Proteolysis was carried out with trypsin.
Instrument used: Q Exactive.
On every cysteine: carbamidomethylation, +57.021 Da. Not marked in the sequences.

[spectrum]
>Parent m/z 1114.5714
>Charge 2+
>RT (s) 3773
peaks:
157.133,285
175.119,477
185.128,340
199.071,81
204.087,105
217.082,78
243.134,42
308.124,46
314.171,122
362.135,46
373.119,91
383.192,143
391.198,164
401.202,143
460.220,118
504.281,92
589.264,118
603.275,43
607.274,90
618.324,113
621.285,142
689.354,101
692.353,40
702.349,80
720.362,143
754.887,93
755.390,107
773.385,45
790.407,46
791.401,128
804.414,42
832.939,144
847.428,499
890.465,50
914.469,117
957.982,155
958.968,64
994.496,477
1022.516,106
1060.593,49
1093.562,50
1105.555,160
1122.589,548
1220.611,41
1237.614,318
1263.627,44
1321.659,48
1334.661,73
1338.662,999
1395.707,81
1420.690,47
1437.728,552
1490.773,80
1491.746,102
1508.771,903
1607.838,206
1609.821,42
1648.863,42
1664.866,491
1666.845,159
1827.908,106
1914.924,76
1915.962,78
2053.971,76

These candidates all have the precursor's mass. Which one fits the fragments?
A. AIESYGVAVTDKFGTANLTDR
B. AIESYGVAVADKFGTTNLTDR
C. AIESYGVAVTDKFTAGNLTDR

A, sequence AIESYGVAVTDKFGTANLTDR.

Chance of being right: 90%
Peak assignments:
a2	157.133
y1	175.119
b2	185.128
int ES-18	199.071
int ES	217.082
int IE	243.134
int SYG	308.124
b3	314.171
b4-18	383.192
y3	391.198
b4	401.202
y4	504.281
b6-18	603.275
y5	618.324
b6	621.285
y6	689.354
b7-18	702.349
b7	720.362
y14^2	754.887
y14^2 isotope	755.390
b8-18	773.385
y7	790.407
b8	791.401
y15^2	804.414
y16^2	832.939
y8	847.428
b9	890.465
y17^2	914.469
y18^2	957.982
y9	994.496
y19^2	1022.516
precursor-18^2	1105.555
y10	1122.589
y11-17	1220.611
y11	1237.614
y12-17	1321.659
y12	1338.662
b14-18	1420.690
y13	1437.728
y14-18	1490.773
y14-17	1491.746
y14	1508.771
y15	1607.838
y16	1664.866
y17	1827.908
y18	1914.924
b20	2053.971